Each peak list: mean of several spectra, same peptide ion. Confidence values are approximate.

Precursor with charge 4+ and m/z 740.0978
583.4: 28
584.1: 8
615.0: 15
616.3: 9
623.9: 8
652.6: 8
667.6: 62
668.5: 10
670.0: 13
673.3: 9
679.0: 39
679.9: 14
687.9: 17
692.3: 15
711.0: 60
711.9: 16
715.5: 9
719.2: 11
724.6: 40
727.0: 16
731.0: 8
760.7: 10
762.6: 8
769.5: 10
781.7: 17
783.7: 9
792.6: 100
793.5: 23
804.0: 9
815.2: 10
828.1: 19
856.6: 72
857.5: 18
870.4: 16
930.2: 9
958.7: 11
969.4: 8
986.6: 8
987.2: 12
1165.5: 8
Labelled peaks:
870.4 → y7
969.4 → y8
1165.5 → y10
583.4 → y10 2+
667.6 → y12 2+
711.0 → y13 2+
792.6 → y14 2+
828.1 → y15 2+
856.6 → y16 2+
930.2 → y17 2+
958.7 → y18 2+
987.2 → y19 2+
692.3 → y20 3+
762.6 → y22 3+
781.7 → y23 3+
815.2 → y24 3+
616.3 → b6
673.3 → b7
623.9 → b13 2+
687.9 → b15 2+
679.0 → b15-H2O 2+
804.0 → b17-H2O 2+
769.5 → y6 or b16 2+
Possible peptides:
- VGDKDTGPNTGGM(ox)GAYSPAPVVTDDVHQR | confident, 99%
Modified residues: oxidation on M13 | Matched intensity: 70% | Source protein: Phosphoribosylamine--glycine ligase (purD, P15640) | Residues: 218-246 | Taxon: Escherichia coli | Order not fixed by the main ion series: V1-D5, P8-N9, P18-A19, P20-V21, T23-R29

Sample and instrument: Organism(s): Escherichia coli. These are CID spectra. MS2 resolution: low (0.5 m/z tolerance).